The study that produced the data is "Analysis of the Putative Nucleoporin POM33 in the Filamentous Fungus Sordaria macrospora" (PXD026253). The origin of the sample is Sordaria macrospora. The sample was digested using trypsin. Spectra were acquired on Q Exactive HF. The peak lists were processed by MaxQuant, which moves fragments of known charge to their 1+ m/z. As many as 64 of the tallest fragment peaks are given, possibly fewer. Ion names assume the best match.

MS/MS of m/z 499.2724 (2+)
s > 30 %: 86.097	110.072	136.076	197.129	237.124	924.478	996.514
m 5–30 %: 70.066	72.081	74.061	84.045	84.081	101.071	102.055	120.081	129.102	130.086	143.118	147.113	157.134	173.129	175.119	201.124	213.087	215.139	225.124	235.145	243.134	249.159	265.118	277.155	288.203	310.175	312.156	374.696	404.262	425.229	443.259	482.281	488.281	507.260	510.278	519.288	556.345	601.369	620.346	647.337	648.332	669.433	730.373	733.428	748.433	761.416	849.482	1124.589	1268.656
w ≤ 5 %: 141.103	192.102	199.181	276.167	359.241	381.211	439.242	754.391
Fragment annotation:
147.11  y1
507.26  y4
620.35  y5
733.43  y6
265.12  b2
129.10  y1-18
130.09  y1-17
443.26  y4-64
556.35  y5-64
669.43  y6-64
74.06  a1
237.12  a2
72.08  immonium V
84.08  immonium K-17
86.10  immonium L/I
136.08  immonium Y
Best match: TYLLNM[+15.9949]VK (99%)
Molecular formula: C45H76N10O13S
Calculated mass: 996.5314 Da
Matched intensity: 39%
Bond coverage: 4 of 7
Protein match: T-complex protein 1 subunit delta (SMACR_00605, A0A8S8ZHD3)
Location: 275-282
Order not fixed by the main ion series: T1-Y2, N5-V7